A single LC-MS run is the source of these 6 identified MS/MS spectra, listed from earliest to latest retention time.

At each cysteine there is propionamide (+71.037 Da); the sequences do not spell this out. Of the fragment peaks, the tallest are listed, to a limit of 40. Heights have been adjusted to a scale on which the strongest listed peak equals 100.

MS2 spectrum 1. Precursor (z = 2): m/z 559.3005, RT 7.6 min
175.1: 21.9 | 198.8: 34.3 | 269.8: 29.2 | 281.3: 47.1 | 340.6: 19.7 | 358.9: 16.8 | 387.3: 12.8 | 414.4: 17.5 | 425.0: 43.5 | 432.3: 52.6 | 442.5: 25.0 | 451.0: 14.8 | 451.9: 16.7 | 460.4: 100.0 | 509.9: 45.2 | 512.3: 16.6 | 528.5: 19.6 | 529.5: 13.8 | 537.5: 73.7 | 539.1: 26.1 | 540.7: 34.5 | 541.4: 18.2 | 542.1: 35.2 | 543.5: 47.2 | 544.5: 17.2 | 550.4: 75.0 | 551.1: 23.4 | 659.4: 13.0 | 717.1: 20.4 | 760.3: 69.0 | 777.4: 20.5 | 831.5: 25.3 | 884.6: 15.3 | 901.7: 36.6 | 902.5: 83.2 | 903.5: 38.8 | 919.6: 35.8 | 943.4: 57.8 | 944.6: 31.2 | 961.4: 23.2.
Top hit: VVAATDETRR (confidence 0.99)
Modifications: none
Elemental formula: C45H80N16O17
Bonds covered: 7 of 9
Measured neutral mass: 1116.586 Da
Matched peaks:
y1	175.1
y7(2+)	425.0
y3	432.3
b5	442.5
y8(2+)	460.4
y9(2+)	509.9
precursor-H2O(2+)	550.4
y6	777.4
y7-NH3	831.5
y8	919.6
b9	943.4
b9 13C	944.6

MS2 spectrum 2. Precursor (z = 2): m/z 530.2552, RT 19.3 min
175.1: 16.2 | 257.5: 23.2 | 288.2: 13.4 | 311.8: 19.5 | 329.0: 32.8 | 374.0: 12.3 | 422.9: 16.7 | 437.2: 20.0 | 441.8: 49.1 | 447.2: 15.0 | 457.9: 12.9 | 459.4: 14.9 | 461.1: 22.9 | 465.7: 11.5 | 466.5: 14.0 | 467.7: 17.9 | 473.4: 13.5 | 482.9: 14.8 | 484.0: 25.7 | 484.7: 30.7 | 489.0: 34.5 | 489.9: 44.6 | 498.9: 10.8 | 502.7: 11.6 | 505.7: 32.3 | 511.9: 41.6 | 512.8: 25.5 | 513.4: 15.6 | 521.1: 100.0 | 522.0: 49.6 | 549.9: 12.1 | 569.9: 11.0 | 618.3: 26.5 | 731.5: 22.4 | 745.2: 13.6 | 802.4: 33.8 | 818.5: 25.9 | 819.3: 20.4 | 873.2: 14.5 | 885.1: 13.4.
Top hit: DAAALQDEAR (confidence 0.99)
Modifications: none
Elemental formula: C42H70N14O18
Bonds covered: 6 of 9
Measured neutral mass: 1058.496 Da
Matched peaks:
y1	175.1
b4	329.0
y8(2+)	437.2
y4	489.9
precursor-H2O(2+)	521.1
y5	618.3
y6	731.5
y7	802.4
y8	873.2

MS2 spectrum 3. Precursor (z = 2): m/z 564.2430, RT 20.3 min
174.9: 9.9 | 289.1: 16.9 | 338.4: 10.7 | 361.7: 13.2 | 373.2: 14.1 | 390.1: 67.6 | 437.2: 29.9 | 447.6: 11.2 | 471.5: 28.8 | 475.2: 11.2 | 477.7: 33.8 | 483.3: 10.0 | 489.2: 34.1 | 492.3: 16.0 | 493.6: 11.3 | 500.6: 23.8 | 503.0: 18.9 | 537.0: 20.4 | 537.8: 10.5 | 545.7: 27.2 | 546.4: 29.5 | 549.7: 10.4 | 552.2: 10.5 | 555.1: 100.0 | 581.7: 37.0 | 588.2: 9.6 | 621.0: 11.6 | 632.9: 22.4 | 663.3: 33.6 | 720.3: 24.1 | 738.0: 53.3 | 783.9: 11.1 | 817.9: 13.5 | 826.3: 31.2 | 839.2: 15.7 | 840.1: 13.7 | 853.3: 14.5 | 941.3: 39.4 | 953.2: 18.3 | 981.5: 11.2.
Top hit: GEDYCVTNR (confidence 0.99)
Modifications: only the fixed ones
Elemental formula: C45H70N14O18S
Bonds covered: 7 of 8
Measured neutral mass: 1126.471 Da
Matched peaks:
y1	174.9
y2	289.1
y3-NH3	373.2
y3	390.1
y4	489.2
precursor-H2O(2+)	555.1
b5-H2O	621.0
y5	663.3
b6-H2O	720.3
y6	826.3
b7	839.2
y7	941.3
b8	953.2

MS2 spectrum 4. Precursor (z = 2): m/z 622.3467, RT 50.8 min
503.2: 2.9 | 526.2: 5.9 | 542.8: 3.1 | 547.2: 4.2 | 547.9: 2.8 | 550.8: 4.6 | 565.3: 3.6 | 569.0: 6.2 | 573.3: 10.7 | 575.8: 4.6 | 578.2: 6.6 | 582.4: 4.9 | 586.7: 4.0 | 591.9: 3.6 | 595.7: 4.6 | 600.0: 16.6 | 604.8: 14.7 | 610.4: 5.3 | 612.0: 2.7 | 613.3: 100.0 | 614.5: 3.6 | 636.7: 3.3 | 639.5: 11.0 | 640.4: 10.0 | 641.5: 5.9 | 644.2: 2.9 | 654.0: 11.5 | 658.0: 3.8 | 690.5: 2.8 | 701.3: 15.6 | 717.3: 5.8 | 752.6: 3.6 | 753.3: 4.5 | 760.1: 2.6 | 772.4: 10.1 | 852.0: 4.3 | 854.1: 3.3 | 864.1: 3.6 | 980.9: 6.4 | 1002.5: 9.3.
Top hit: QLTEAGAVVEVK (confidence 0.90)
Modifications: none
Elemental formula: C54H94N14O19
Bonds covered: 4 of 11
Measured neutral mass: 1242.679 Da
Matched peaks:
b5-NH3	526.2
y5	573.3
precursor-H2O(2+)	613.3
y7	701.3
b8-NH3	753.3
y8	772.4
y10	1002.5

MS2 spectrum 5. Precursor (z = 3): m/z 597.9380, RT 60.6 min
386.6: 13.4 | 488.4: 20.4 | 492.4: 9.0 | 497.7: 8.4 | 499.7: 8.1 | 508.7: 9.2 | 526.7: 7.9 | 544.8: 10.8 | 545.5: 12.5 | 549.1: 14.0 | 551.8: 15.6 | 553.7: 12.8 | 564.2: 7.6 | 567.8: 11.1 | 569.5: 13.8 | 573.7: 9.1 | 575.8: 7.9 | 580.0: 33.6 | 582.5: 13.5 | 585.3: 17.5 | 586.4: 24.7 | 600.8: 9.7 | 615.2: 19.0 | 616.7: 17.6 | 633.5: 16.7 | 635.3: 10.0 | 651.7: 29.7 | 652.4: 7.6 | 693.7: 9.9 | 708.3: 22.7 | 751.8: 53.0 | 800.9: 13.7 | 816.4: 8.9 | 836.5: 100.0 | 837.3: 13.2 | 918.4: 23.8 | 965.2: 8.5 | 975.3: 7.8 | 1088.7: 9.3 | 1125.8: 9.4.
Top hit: CDSLITLGGGSSHDCGK (confidence 0.90)
Modifications: only the fixed ones
Elemental formula: C71H118N22O28S2
Bonds covered: 5 of 16
Measured neutral mass: 1790.792 Da
Matched peaks:
y10(2+)	488.4
y11(2+)	544.8
b5-H2O	585.3
y13(2+)	651.7
y14(2+) or b14(2+)	708.3
y15(2+)	751.8
y9	918.4
y10	975.3
y11	1088.7

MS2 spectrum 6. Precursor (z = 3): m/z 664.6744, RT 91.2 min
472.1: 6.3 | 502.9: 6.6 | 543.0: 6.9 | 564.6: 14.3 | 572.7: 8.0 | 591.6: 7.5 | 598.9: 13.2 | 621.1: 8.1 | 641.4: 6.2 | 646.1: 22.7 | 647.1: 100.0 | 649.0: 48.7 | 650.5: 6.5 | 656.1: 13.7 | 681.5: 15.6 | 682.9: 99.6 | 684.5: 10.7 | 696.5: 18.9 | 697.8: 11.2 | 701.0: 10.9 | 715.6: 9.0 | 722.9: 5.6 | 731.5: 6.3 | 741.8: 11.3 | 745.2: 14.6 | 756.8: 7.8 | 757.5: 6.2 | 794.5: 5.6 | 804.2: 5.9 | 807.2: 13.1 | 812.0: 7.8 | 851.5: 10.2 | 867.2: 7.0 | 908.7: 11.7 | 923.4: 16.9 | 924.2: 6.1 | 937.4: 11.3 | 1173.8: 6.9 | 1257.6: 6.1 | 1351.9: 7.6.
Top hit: REQPDIVVFGGYQPTASK (confidence 0.90)
Modifications: none
Elemental formula: C89H138N24O28
Bonds covered: 7 of 17
Measured neutral mass: 1991.001 Da
Matched peaks:
b9(2+)	543.0
b12(2+)	681.5
y14(2+)	741.8
y7	794.5
y8	851.5
y9	908.7
b17(2+)	923.4
b8	937.4

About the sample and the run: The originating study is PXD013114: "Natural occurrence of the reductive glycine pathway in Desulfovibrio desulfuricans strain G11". Organism(s): Desulfovibrio falkowii. Cell pellets sonicated; 10 µg protein on C18 Empore stage-tip, DTT reduction, alkylation, on-tip trypsin digestion; nanoLC (Magic C18AQ) with LTQ-Orbitrap XL, label-free. Enzyme: trypsin. Ions fragmented via CID. Fragments were measured at unit resolution, so match them within 0.5 m/z.